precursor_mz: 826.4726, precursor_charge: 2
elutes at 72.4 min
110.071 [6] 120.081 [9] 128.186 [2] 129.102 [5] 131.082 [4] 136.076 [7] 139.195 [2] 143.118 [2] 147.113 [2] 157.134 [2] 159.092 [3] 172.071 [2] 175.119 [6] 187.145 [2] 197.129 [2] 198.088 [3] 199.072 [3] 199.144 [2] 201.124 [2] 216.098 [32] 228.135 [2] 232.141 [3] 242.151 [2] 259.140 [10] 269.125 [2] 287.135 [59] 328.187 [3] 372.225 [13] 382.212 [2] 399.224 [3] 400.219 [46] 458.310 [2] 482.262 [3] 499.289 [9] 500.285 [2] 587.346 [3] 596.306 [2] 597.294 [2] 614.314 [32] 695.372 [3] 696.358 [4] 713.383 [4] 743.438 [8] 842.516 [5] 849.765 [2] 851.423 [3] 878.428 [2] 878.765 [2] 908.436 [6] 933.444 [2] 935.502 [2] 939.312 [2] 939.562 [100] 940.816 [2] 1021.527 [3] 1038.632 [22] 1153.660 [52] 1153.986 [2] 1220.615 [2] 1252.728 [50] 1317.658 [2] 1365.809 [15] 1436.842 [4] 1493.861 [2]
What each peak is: 175.12: y(1), 232.14: y(2), 458.31: y(4), 587.35: y(5), 743.44: y(7), 842.52: y(8), 939.56: y(9), 1038.63: y(10), 1153.66: y(11), 1252.73: y(12), 1365.81: y(13), 1436.84: y(14), 1493.86: y(15), 216.10: b(2), 287.14: b(3), 400.22: b(4), 499.29: b(5), 614.31: b(6), 713.38: b(7), 198.09: b(2)-H2O, 269.13: b(3)-H2O, 382.21: b(4)-H2O, 596.31: b(6)-H2O, 695.37: b(7)-H2O, 131.08: a(1), 259.14: a(3), 372.23: a(4), 197.13: internal VP, 242.15: internal GAI, 328.19: internal IVD, 399.22: internal AIVD, 482.26: internal PVGVE
Interpretation: [Carbamidomethyl]-TGAIVDVPVGVELLGR (80%)
Observed mass: 1650.931 Da

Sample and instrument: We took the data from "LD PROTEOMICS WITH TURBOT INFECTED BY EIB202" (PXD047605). Organism of origin: Scophthalmus maximus. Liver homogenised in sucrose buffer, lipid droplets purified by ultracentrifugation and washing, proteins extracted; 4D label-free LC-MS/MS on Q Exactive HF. Protease used: trypsin. The measurements used Q Exactive HF as the mass spectrometer and HCD for fragmentation.